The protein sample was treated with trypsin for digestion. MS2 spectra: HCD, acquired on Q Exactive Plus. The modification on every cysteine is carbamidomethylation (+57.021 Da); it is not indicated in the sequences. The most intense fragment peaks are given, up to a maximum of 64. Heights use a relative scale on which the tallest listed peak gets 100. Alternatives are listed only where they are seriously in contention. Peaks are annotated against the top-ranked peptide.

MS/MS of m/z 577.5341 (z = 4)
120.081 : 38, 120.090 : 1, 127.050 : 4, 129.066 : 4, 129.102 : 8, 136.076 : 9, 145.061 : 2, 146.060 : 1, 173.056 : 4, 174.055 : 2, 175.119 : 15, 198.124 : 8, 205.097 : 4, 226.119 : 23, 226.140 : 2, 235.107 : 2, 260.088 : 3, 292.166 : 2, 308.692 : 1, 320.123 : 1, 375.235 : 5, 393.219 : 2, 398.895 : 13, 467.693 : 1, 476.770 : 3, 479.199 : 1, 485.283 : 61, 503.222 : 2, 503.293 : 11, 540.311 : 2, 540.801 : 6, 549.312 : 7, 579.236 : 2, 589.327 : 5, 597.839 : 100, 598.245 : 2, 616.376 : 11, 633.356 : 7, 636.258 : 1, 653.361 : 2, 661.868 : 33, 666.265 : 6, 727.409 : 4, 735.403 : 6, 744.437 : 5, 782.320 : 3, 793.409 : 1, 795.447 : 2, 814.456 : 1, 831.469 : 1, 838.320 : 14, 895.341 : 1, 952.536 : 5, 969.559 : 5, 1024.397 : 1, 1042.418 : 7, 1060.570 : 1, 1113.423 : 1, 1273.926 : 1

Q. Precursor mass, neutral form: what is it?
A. 2306.107 Da [(m/z − 1.00728) × 4].

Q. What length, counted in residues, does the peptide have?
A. Number of residues: 21.

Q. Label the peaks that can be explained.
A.
175.119	y1 +R
969.559	y8
485.283	y8^2
549.312	y9^2 +Q
597.839	y10^2 +P
398.895	y10^3
633.356	y11^2 +A
661.868	y12^2 +G
735.403	y13^2 +F
173.056	b2 +GD
579.236	b5 +YKD
838.320	b8 +SGD
1042.418	b10 +FG
952.536	y8-NH3
476.770	y8-NH3^2
540.311	y9-H2O^2
540.801	y9-NH3^2
589.327	y10-NH3^2
653.361	y12-NH3^2
1024.397	b10-H2O
145.061	a2
129.066	int(GA)
198.124	int(PQ-CO)
205.097	int(FG)
226.119	int(PQ)
260.088	int(DSG)
292.166	int(YK)
320.123	int(GDF)
120.081	immonium F
136.076	immonium Y

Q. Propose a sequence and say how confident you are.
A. GDYKDSGDFGAPQPQVQSVRR
Reliability: confident